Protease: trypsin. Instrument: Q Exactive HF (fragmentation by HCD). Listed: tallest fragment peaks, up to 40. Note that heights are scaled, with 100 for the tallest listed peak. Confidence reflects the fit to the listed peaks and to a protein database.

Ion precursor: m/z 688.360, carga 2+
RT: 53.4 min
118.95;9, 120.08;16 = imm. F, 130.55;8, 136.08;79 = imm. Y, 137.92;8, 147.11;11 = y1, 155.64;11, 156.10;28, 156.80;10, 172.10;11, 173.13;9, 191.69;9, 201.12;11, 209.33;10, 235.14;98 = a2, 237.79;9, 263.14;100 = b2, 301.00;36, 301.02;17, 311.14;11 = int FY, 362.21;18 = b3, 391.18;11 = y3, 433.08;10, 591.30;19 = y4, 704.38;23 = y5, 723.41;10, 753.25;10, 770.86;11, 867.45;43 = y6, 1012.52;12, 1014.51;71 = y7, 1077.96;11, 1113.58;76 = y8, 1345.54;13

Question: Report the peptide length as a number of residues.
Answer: It contains 10 residues.

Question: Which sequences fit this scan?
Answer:
- YVVFYIK[+72.0211]DEK (90%)

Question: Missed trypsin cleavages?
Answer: None were missed.